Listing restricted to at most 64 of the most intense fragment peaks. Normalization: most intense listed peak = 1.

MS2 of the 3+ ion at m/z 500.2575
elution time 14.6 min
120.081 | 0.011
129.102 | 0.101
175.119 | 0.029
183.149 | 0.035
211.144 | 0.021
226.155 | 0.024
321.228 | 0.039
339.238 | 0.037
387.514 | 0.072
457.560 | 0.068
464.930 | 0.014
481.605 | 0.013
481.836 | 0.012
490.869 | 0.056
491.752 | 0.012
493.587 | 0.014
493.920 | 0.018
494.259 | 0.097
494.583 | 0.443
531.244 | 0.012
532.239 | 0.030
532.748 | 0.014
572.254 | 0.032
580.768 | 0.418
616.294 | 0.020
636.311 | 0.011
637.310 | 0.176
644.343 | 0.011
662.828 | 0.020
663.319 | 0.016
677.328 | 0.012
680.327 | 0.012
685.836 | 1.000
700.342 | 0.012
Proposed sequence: KPLPPC(+57.02)RSVC(+57.02)ER, fairly confident, 90%
Chemical formula: C62H107N21O18S2 | Intensity explained: 88% | Bonds covered: 5 of 11 | Neutral mass: 1497.751 Da | Order not shown by the fragments: P5-E11
Fragment ions:
m/z 175.12: y1
m/z 183.15: internal PL-CO
m/z 211.14: internal PL
m/z 226.16: b2
m/z 321.23: b3-H2O
m/z 339.24: b3
m/z 387.51: y9 3+
m/z 457.56: y11 3+
m/z 494.26: p-H2O 3+
m/z 494.58: p-NH3 3+
m/z 532.24: y8 2+
m/z 572.25: y9-NH3 2+
m/z 580.77: y9 2+
m/z 637.31: y10 2+
m/z 662.83: b11 2+
m/z 677.33: y11-NH3 2+
m/z 685.84: y11 2+

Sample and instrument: Experimental condition: run type: standard. For these spectra the fragmentation method was HCD. Origin: chemical peptide synthesis.